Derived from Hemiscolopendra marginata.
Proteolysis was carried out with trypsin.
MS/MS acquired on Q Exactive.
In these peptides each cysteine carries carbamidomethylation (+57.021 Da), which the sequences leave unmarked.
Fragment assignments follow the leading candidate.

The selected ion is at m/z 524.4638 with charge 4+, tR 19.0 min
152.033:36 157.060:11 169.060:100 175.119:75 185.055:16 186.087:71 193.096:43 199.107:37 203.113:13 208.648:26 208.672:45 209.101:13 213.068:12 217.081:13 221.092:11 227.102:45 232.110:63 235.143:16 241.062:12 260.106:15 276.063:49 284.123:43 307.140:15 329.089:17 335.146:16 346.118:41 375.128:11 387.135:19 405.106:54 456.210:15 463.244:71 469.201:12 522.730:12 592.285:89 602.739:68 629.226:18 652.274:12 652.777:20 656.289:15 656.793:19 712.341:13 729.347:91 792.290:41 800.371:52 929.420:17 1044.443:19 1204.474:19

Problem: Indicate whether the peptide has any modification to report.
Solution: Modifications to report: none.

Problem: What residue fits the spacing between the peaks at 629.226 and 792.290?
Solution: A gap of 163.064 fits tyrosine (Y), residue mass 163.063.

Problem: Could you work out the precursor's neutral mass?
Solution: It is 2093.826 Da, since (m/z − 1.00728) × 4 gives that value.

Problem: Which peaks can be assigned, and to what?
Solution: 169.060 = b2-NH3; 175.119 = y1; 186.087 = b2; 193.096 = int(GY-CO); 199.107 = int(PE-CO); 209.101 = int(AH); 221.092 = int(GY); 227.102 = int(PE); 232.110 = int(VC-CO); 260.106 = int(VC); 276.063 = int(CD); 284.123 = int(PEG); 329.089 = b3-NH3; 335.146 = y2; 346.118 = b3; 375.128 = int(VCD); 405.106 = int(CDE); 456.210 = y7-H2O^2; 463.244 = y3; 522.730 = y8^2; 592.285 = y4; 602.739 = y9^2; 629.226 = b6; 652.274 = y10^2; 729.347 = y5; 792.290 = b7; 800.371 = y6; 929.420 = y7; 1044.443 = y8; 1204.474 = y9

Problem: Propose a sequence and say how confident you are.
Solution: GQCPEGYVCDEAHEKCR (almost certain)